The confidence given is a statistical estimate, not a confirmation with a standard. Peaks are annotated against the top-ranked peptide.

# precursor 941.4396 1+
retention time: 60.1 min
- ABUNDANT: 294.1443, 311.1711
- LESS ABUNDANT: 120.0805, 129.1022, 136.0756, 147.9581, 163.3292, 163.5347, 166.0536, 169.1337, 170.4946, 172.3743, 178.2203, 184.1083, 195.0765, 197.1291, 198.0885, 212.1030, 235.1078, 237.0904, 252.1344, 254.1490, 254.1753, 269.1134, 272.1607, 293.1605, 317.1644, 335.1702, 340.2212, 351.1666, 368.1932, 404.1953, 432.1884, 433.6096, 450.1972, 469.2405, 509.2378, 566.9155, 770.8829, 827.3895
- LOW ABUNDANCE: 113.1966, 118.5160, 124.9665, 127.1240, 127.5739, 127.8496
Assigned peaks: y2 269.1134, y8 827.3895, b2 212.1030, b3 311.1711, b4 368.1932, b5 469.2405, b4-NH3 351.1666, b6-NH3 509.2378, a2 184.1083, int(PVG) 254.1490, immonium F 120.0805, immonium Y 136.0756
Top hit: NPVGTGFSY (99%)
Chemical formula: C43H60N10O14; Theoretical neutral mass: 940.4290 Da; Precursor mass error: +3.5 ppm; Protein: Retinoid-inducible serine carboxypeptidase (SCPEP1, Q9HB40); Observed mass: 940.432 Da; Order taken from the database: G6-F7, S8-Y9

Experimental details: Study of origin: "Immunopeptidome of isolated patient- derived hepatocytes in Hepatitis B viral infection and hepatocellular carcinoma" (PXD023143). The biological source of the sample is Homo sapiens. Conditions of this sample: extract: HLA-I bound peptides (immunoprecipitation). There was no protease digestion in this experiment. Fragmentation was carried out by HCD, with Orbitrap Fusion Lumos as the instrument.